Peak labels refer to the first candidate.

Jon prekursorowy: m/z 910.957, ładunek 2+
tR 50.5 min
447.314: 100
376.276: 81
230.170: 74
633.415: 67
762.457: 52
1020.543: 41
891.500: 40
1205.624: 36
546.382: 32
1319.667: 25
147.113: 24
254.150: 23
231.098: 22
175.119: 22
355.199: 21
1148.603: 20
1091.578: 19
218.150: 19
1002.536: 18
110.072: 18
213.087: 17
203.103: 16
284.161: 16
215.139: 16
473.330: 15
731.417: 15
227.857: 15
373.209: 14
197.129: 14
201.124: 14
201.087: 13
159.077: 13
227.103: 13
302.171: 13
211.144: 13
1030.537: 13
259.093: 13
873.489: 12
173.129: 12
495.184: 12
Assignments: 376.28: y1 +K[+229.1629] | 447.31: y2 +A | 546.38: y3 +V | 633.42: y4 +S | 762.46: y5 +E | 891.50: y6 +E | 1020.54: y7 +E | 1091.58: y8 +A | 1148.60: y9 +G | 1205.62: y10 +G | 1319.67: y11 +N | 159.08: b2 +AS | 373.21: b4 +IT | 873.49: y6-H2O | 1002.54: y7-H2O | 254.15: b3-H2O | 355.20: b4-H2O | 173.13: int(SI-CO) | 197.13: int(IT-H2O) | 201.09: int(AE) | 201.12: int(SI) | 203.10: int(TE-CO) | 213.09: int(TE-H2O) | 215.14: int(IT) | 231.10: int(TE) | 259.09: int(EE) | 284.16: int(SIT-H2O) | 302.17: int(SIT) | 230.17: intact tag
Candidates, best first:
* ASITENGGAEEESVAK[+229.1629] | 0.99
Chemical formula: C72[13C]4H126N19[15N]O31
Theoretical neutral mass: 1819.9002 Da
Cleavages seen: 13 of 15
Taxon: Drosophila melanogaster

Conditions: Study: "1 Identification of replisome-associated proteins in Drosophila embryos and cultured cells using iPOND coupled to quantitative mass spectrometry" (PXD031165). Source species: Drosophila melanogaster. Recorded for this sample: extract: iPOND streptavidin pull-down of EdU-labelled nascent chromatin; multiplexed conditions: EdU pulse and thymidine chase replicates. Proteins were proteolysed with trypsin. Precursors were fragmented using HCD.